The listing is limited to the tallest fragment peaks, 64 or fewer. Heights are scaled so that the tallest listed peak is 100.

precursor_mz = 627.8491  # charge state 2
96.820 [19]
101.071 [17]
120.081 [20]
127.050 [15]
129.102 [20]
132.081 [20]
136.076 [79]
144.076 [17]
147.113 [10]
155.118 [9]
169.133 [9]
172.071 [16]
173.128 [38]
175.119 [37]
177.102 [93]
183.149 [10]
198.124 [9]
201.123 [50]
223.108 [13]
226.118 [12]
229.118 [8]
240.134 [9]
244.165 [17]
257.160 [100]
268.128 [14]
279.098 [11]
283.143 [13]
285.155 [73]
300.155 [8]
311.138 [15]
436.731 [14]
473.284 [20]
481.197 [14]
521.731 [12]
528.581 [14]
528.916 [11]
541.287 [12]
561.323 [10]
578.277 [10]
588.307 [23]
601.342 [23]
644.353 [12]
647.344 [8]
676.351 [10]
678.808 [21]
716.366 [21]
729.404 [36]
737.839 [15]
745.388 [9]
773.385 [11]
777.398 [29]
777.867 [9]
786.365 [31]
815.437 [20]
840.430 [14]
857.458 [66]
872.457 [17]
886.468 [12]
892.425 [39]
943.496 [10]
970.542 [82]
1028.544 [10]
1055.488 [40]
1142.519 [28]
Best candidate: [Carbamidomethyl]-NLLQQQAQVR (confidence 0.80); alternatively something unlisted (confidence 0.20)
Observed mass: 1253.684 Da
Annotated peaks:
101.071: imm. Q
144.076: a1
172.071: b1
175.119: y1
257.160: a2
268.128: b2-NH3
285.155: b2
473.284: y4
601.342: y5
729.404: y6
840.430: y7-NH3
857.458: y7
970.542: y8

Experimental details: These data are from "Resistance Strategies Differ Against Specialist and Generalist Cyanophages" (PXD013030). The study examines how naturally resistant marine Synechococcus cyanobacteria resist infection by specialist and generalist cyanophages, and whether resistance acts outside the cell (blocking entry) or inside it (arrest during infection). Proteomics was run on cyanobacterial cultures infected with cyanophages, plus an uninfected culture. Experimental condition: organism: Synechococcus; treatment: cyanophage infection. Proteins were cut into peptides with trypsin. Acquisition details: instrument Q Exactive, fragmentation HCD.